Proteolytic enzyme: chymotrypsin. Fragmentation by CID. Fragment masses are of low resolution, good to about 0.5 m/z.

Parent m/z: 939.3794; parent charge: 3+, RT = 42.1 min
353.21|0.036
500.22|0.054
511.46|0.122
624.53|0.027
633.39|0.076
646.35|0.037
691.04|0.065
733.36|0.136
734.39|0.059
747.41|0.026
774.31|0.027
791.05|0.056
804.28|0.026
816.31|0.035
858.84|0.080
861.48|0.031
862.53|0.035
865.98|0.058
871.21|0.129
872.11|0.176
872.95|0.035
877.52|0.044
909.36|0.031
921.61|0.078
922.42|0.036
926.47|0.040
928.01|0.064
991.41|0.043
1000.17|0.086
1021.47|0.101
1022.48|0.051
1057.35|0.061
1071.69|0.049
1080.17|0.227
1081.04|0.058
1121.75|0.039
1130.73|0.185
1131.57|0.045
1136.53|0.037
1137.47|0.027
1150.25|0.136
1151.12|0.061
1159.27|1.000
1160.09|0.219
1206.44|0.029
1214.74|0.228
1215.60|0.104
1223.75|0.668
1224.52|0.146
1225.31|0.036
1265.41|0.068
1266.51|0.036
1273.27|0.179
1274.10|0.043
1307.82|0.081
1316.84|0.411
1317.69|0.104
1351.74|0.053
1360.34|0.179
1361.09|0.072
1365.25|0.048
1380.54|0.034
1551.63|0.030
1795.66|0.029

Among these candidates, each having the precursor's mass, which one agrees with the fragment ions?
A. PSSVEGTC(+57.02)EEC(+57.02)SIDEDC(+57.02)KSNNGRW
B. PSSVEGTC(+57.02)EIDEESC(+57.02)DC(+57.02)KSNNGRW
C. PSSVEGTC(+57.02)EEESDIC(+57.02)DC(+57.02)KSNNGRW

A = PSSVEGTC(+57.02)EEC(+57.02)SIDEDC(+57.02)KSNNGRW.

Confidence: near certain
Interpreted peaks: y5+ 646.35 | y6+ 733.36 | y7+ 861.48 | y8+ 1021.47 | y8++ 511.46 | y9+ 1136.53 | y10+ 1265.41 | y10++ 633.39 | y11+ 1380.54 | y12++ 747.41 | y13++ 791.05 | y14++ 871.21 | y16++ 1000.17 | y17++ 1080.17 | y18++ 1130.73 | y19++ 1159.27 | y20++ 1223.75 | y21++ 1273.27 | y22++ 1316.84 | y23++ 1360.34 | b5+ 500.22 | b14+ 1551.63 | b16+ 1795.66 | y15-H2O++ 926.47 | y19-H2O++ 1150.25 | y20-H2O++ 1214.74 | y22-H2O++ 1307.82 | b4-H2O+ 353.21 | y6+ iso1 734.39 | y8+ iso1 1022.48 | y9+ iso1 1137.47 | y10+ iso1 1266.51